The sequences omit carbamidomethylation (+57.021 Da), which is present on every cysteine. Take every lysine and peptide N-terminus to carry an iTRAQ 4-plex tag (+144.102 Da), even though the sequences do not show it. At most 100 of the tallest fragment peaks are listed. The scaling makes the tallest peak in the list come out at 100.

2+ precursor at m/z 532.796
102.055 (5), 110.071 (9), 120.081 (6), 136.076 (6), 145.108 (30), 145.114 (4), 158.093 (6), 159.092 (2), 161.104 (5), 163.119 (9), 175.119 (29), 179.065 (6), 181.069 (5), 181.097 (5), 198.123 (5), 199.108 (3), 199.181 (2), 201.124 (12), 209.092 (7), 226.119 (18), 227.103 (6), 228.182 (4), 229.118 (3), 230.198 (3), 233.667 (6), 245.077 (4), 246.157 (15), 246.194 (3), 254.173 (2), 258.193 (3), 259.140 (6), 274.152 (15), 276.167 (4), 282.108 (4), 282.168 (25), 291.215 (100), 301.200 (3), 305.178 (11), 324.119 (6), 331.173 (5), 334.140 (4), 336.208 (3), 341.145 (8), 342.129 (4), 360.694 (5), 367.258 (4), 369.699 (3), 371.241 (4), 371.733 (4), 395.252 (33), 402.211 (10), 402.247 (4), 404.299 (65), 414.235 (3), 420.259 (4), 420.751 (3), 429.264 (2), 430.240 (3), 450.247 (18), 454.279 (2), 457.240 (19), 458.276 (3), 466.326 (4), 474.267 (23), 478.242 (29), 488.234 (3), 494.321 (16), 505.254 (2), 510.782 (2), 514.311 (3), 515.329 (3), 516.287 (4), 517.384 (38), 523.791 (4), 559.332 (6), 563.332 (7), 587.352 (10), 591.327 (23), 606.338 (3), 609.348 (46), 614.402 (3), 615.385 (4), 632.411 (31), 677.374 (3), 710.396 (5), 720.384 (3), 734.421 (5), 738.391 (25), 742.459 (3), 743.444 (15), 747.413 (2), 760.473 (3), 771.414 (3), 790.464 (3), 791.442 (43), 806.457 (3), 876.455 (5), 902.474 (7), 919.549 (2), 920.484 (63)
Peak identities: 175.119 y1, 276.167 y2, 474.267 y4, 587.352 y5, 734.421 y6, 791.442 y7, 274.152 b1, 331.173 b2, 478.242 b3, 591.327 b4, 158.093 y1-NH3, 259.140 y2-NH3, 457.240 y4-NH3, 771.414 b6-H2O, 246.157 a1, 450.247 a3, 563.332 a4, 523.791 precursor-H2O²⁺, 102.055 immonium E, 120.081 immonium F, 145.108 intact tag
What it could be:
#1 EGFLPTTR (prob. 99%)
Modified residues: only the fixed ones; Chemical formula: C45[13C]3H77N12[15N]O14; Intensity explained: 28%; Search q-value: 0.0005; Protein: Sodium-coupled neutral amino acid transporter 5 (Slc38a5, Q3U1J0); Position in protein: 33-40; Measured neutral mass: 1063.577 Da; Residues whose order the peaks leave open: P5-T6

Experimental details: Biological source: Mus musculus. Sample details: material: sperm; itraq mix: Cmtm4 knockout and wild type. Peptides were produced with trypsin as the protease. Run on Q Exactive.